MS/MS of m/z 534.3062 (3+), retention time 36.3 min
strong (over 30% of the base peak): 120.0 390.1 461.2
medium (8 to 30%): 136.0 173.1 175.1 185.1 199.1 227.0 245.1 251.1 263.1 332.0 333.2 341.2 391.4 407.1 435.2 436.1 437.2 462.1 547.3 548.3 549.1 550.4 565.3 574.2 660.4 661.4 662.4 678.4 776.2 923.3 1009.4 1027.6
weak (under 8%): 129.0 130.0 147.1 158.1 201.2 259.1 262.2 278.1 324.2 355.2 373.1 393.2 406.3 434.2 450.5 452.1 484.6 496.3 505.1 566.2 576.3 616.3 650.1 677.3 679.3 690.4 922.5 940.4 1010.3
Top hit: QPLILIFDSLAGASR
Conf.: firm
PTMs: none | Formula: C73H121N19O21 | Calculated mass: 1599.8984 Da | Mass error: -1.0 ppm | Intensity explained: 55% | Backbone bonds with an ion: 10 of 14 | Species: Drosophila melanogaster | Neutral mass: 1599.897 Da | Stretches of unproven order: Q1-L5
Peaks accounted for:
y(5) 461.2
y(4) 390.1
immonium F 120.0
b(6) 678.4
b(5)-17 548.3
b(4)-17 435.2
y(8) 776.2
b(5) 565.3
b(6)-18 660.4
y(2)-17 245.1
y(6) 574.2
y(9) 923.3
b(5)-18 547.3
y(1) 175.1
b(9) 1027.6
y(3) 333.2
b(4)-18 434.2
y(4)-17 373.1
b(8)-18 922.5
b(8) 940.4
y(2) 262.2

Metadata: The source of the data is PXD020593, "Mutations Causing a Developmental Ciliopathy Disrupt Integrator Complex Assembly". Organisms in this study: Drosophila melanogaster and Homo sapiens. Digestion of the proteins employed trypsin. Note that the instrument was Orbitrap Fusion. MS2 resolution: low (0.5 m/z tolerance).